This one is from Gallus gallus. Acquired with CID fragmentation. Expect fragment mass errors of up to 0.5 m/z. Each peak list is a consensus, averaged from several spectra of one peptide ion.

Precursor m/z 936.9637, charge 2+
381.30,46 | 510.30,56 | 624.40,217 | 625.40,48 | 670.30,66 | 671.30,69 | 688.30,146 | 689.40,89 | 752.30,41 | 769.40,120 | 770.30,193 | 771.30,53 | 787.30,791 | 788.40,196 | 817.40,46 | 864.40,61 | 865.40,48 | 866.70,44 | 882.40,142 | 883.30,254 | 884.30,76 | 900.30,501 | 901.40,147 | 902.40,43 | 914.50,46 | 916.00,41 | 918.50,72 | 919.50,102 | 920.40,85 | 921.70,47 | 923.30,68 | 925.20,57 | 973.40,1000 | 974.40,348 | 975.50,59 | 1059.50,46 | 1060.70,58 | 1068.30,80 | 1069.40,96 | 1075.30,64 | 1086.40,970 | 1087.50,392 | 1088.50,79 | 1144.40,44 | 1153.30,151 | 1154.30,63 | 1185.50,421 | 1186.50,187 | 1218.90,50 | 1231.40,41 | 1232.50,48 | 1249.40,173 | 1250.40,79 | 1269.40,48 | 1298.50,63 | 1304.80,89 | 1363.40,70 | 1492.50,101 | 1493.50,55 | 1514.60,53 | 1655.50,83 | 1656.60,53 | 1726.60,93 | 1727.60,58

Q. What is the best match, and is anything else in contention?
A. NLMDTLVIWYNEYAK (0.99)

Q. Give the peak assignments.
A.
y3	381.30
y4	510.30
y5	624.40
y5 13C	625.40
b6-H2O	670.30
b6-NH3	671.30
b6	688.30
b7-H2O or y6-H2O	769.40
b7-NH3 or y6-NH3	770.30
y6 or b7	787.30
b8-H2O	882.40
b8-NH3	883.30
b8-NH3 13C	884.30
b8	900.30
b8 13C	901.40
y7	973.40
y7 13C	974.40
b9-NH3 or y8-NH3	1069.40
y8	1086.40
y8 13C	1087.50
y9	1185.50
y9 13C	1186.50
b10-H2O	1231.40
b10-NH3	1232.50
b10	1249.40
b10 13C	1250.40
y10	1298.50
b11	1363.40
b12	1492.50
b12 13C	1493.50
y12	1514.60
b13	1655.50
b13 13C	1656.60
b14	1726.60
b14 13C	1727.60